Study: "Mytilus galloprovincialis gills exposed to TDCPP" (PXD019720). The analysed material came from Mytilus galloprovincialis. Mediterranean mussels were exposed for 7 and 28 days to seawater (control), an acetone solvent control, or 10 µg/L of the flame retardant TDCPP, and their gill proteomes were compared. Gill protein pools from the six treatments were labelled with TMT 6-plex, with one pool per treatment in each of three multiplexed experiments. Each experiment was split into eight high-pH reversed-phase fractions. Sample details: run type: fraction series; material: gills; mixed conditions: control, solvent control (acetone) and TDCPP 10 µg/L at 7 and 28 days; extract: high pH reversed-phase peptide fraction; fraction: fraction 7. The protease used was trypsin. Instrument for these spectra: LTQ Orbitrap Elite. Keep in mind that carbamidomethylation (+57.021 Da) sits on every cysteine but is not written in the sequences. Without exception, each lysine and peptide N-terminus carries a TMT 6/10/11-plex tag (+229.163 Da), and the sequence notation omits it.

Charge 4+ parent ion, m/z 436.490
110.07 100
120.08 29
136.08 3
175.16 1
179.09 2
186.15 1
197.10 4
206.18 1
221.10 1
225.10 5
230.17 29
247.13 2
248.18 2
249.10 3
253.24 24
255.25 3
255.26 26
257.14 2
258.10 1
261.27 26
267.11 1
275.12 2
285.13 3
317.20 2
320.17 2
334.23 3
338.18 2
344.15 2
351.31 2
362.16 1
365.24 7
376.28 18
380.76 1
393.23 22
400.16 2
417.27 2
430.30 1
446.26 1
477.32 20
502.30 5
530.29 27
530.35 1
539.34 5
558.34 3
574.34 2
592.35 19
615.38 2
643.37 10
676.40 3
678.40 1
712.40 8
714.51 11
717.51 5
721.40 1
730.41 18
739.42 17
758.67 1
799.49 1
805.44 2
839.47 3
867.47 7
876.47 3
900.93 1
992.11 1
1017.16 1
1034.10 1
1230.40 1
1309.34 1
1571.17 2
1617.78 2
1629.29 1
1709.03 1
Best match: YHLSHHFDTK
Confidence in the match: 99%
Close rivals: none
Mods: only the fixed ones
Formula: C75[13C]8H121N19[15N]2O20
Theoretical neutral mass: 1741.9306 Da
Share of listed intensity explained: 71%
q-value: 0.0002
From protein: EF-hand domain-containing family member C2 (MGAL_10B086786, A0A8B6FB46)
Species: Mytilus galloprovincialis
Precursor neutral mass: 1741.931 Da
Annotated peaks: imm H (110.07), imm F (120.08), imm Y (136.08), int. SH-CO (197.10), int. SH (225.10), cleaved tag (230.17), int. HH-CO (247.13), int. HF-CO (257.14), int. HH (275.12), int. HF (285.13), int. HLS-H2O (320.17), int. HLS (338.18), int. SHH-H2O (344.15), int. SHH (362.16), a1 (365.24), y1 (376.28), b1 (393.23), int. HFD (400.16), y2 (477.32), a2 (502.30), b2 (530.29), y3-H2O (574.34), y3 (592.35), a3 (615.38), b3 (643.37), b4-H2O (712.40), y4-H2O (721.40), b4 (730.41), y4 (739.42), a5 (839.47), b5 (867.47), y5 (876.47)